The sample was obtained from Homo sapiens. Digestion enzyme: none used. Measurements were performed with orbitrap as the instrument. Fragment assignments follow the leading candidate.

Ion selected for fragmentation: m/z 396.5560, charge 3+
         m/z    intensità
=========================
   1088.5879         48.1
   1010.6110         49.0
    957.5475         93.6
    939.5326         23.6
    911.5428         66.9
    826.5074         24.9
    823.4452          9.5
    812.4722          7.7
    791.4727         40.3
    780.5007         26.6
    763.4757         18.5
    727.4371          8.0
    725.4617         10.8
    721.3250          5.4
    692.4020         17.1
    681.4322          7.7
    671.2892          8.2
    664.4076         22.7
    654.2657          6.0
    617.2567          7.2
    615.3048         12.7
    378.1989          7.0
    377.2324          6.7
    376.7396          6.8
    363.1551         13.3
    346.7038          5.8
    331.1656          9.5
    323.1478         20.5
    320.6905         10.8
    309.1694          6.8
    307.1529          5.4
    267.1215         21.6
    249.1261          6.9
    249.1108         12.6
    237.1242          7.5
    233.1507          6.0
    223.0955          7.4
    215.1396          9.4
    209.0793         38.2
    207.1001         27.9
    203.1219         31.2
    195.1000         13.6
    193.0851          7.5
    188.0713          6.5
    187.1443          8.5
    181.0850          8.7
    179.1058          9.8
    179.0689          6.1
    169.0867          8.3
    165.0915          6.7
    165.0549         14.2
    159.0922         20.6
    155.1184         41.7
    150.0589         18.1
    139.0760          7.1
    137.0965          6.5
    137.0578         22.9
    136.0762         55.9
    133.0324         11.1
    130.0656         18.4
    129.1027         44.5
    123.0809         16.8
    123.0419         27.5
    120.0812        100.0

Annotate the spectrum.
150.0589 y1 +M, 249.1261 y2 +V, 957.5475 y7, 1088.5879 y8 +M, 320.6905 b5²⁺, 377.2324 b6²⁺ +L, 939.5326 b7 +W, 203.1219 a2, 911.5428 a7, 159.0922 W immonium

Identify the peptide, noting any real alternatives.
VMPRRLWVM
Probability correct: 99%
Also possible: nothing close

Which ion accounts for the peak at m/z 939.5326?
m/z 939.5326, ion b7, the first 7 residues (VMPRRLW), charge 1+.

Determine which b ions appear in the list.
b5, b6 and b7.